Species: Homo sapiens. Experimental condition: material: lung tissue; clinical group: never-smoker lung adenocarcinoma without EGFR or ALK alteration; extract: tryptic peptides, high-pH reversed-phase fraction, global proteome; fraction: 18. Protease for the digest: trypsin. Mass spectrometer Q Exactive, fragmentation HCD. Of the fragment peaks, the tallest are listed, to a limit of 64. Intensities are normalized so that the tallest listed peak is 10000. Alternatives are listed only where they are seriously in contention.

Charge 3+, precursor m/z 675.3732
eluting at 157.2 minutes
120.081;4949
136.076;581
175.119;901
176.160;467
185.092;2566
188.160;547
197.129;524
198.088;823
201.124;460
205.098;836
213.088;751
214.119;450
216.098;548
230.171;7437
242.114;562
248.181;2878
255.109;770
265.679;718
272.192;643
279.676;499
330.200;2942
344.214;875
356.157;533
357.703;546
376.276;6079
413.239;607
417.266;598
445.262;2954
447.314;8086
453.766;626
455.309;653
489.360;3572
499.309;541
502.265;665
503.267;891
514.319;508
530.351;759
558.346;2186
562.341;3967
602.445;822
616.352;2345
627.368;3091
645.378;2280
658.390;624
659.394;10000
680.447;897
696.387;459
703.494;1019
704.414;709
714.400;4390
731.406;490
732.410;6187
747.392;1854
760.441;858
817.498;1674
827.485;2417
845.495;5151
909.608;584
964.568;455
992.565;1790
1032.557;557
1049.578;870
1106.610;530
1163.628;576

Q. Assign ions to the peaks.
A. y1 376.276, y2 447.314, y3 562.341, y4 659.394, y4 2+ 330.200, y5 760.441, y9 1032.557, b1 344.214, b2 445.262, b3 558.346, b4 645.378, b5 732.410, b6 845.495, b7 992.565, b8 1049.578, b9 1106.610, b10 1163.628, b4-H2O 627.368, b5-H2O 714.400, b6-H2O 827.485, a2 417.266, a3 530.351, a5 704.414, a6 817.498, a7 964.568, internal PD-CO 185.092, internal GGT-H2O 198.088, internal IS 201.124, internal FG 205.098, internal PD 213.088, internal GGT 216.098, imm(F) 120.081, cleaved tag 230.171

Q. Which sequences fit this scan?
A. [TMT6plex]-NTISSLFGGGTTPDAK[TMT6plex] 0.99

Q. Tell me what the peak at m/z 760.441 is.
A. m/z 760.441 corresponds to y5, i.e. the last 5 residues (TPDAK), charge 1+.

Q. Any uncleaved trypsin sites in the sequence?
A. None.

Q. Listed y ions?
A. y1, y2, y3, y4, y5 and y9.

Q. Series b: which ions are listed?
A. b1, b2, b3, b4, b5, b6, b7, b8, b9 and b10.